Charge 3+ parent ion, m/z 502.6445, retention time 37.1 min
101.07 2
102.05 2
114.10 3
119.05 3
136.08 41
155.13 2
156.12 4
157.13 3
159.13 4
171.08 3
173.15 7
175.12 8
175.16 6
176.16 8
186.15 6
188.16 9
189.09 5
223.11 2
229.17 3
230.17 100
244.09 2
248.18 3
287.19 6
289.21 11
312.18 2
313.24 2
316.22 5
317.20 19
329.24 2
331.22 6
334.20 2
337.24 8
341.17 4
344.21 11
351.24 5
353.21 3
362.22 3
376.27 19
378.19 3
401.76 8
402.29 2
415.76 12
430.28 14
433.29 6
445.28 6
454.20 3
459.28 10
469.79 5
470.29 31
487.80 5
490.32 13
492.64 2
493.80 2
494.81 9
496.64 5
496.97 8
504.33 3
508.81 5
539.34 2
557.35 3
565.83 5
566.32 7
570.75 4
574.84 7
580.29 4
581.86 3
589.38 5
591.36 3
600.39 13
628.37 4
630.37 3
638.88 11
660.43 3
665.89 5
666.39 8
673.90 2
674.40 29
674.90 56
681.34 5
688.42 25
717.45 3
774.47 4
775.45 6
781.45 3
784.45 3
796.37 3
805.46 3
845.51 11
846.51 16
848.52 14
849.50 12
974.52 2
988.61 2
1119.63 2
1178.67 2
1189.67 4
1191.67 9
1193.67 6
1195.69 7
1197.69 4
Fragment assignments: {"intact tag": 230.17, "y1": 376.27, "y2": 490.32, "b3++": 415.76, "b1": 344.21, "b4++": 459.28, "precursor-NH3+++": 496.97, "b2++": 351.24, "precursor-H2O+++": 496.64, "b5++": 508.81, "b6++": 565.83, "y3": 589.38, "a1": 316.22, "y5": 805.46, "y6++": 581.86, "imm. E": 102.05}
Potential peptides:
1. (+229.16)-NK(+229.16)ESVNK(+229.16), strong
Intensity explained: 26%
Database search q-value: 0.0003
Source protein: Structural maintenance of chromosomes protein 2 (Smc2, Q8CG48)
Precursor neutral mass: 1504.912 Da

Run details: Source species: Mus musculus. Sample details: material: CD4+ T cell blasts; extract: streptavidin affinity purification; mixed: p110δ-AviTag vs control pull-down, unstimulated vs TCR-stimulated. The enzyme used for digestion was trypsin. For these measurements the instrument was Q Exactive Plus and fragmentation was done by HCD.